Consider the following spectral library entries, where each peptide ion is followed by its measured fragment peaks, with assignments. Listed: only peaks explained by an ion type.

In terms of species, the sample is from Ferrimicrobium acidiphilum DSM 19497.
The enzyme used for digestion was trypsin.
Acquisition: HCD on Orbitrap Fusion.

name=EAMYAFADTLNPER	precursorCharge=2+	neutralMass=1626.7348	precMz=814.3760
- 136.075 = 10.4 immonium Y
- 173.092 = 4.7 a2
- 175.119 = 5.3 y1
- 201.087 = 20.3 b2
- 314.116 = 8.4 b3-H2O
- 332.128 = 26.3 b3
- 366.146 = 8.6 int(AMY)
- 401.216 = 28.8 y3
- 477.183 = 12.4 b4-H2O
- 495.192 = 6.7 b4
- 515.259 = 19.7 y4
- 548.219 = 9.1 b5-H2O
- 566.226 = 8.1 b5
- 628.341 = 8.5 y5
- 648.813 = 4.5 y11++
- 729.392 = 20.0 y6
- 844.417 = 43.5 y7
- 915.457 = 74.8 y8
- 1062.524 = 100.0 y9
- 1115.556 = 4.9 y10-H2O
- 1133.561 = 78.8 y10
- 1296.626 = 37.0 y11
P(correct): 99%

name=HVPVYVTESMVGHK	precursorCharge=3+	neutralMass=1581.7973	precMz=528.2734
- 136.076 = 28.2 immonium Y
- 169.134 = 12.0 int(VP-CO)
- 197.129 = 12.5 int(VP)
- 209.141 = 37.6 a2
- 231.098 = 7.8 int(TE)
- 237.136 = 55.5 b2
- 284.171 = 6.6 y2
- 341.195 = 18.3 y3
- 348.198 = 10.3 b6++
- 360.195 = 17.6 int(PVY)
- 385.191 = 12.8 y7-H2O++
- 389.720 = 15.3 b7-H2O++
- 398.725 = 11.1 b7++
- 433.261 = 32.3 b4
- 440.266 = 19.4 y4
- 444.721 = 20.4 y8++
- 454.240 = 8.6 b8-H2O++
- 459.265 = 11.4 int(VPVY)
- 494.253 = 7.1 y9++
- 522.274 = 7.0 p-H2O+++
- 522.606 = 11.0 p-NH3+++
- 571.311 = 12.6 y5
- 596.327 = 98.0 b5
- 658.343 = 68.0 y6
- 665.341 = 10.1 y12-NH3++
- 673.852 = 39.5 y12++
- 695.397 = 42.1 b6
- 769.371 = 8.8 y7-H2O
- 778.436 = 14.3 b7-H2O
- 787.388 = 50.6 y7
- 796.446 = 7.1 b7
- 870.425 = 13.6 y8-H2O
- 888.438 = 100.0 y8
- 987.509 = 20.6 y9
- 1150.571 = 18.8 y10
P(correct): 99%

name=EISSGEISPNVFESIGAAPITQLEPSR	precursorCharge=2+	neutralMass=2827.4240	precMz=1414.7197
- 359.204 = 40.2 y3
- 488.249 = 15.8 y4
- 585.256 = 9.8 b6-H2O
- 603.270 = 26.4 b6
- 674.316 = 9.9 int(PNVFES)
- 698.333 = 7.8 b7-H2O
- 716.351 = 14.6 b7
- 729.395 = 9.3 y6
- 785.374 = 15.0 b8-H2O
- 803.381 = 17.5 b8
- 830.441 = 14.2 y7
- 1040.576 = 100.0 y9
- 1096.538 = 8.1 b11-NH3
- 1111.613 = 43.7 y10
- 1113.575 = 19.7 y21++
- 1182.643 = 13.2 y11
- 1183.653 = 14.3 y11 isotope
- 1239.670 = 64.5 y12
- 1240.675 = 81.7 y12 isotope
- 1352.753 = 9.5 y13
- 1439.784 = 20.0 y14
- 1440.788 = 31.1 y14 isotope
- 1568.834 = 13.0 y15
- 1569.832 = 21.8 y15 isotope
- 1571.783 = 10.0 b15-H2O
- 1715.882 = 20.3 y16
- 1788.879 = 9.2 b18
- 1789.889 = 16.9 b18 isotope
P(correct): 99%

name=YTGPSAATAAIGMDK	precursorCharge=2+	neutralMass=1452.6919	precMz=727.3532
- 136.075 = 19.2 immonium Y
- 237.124 = 29.8 a2
- 242.114 = 7.4 int(GPS)
- 247.106 = 8.1 b2-H2O
- 262.141 = 6.7 y2
- 265.119 = 11.7 b2
- 304.130 = 12.9 b3-H2O
- 393.183 = 8.1 y3
- 450.203 = 40.9 y4
- 509.255 = 7.4 y11-H2O++
- 557.785 = 10.7 y12-H2O++
- 563.287 = 20.4 y5
- 566.788 = 52.4 y12++
- 586.296 = 25.0 y13-H2O++
- 595.300 = 15.8 y13++
- 634.326 = 31.6 y6
- 645.821 = 7.4 y14++
- 705.363 = 35.2 y7
- 806.410 = 70.9 y8
- 877.448 = 100.0 y9
- 948.484 = 50.5 y10
- 1035.516 = 46.0 y11
- 1132.571 = 33.4 y12
- 1189.592 = 88.8 y13
P(correct): 99%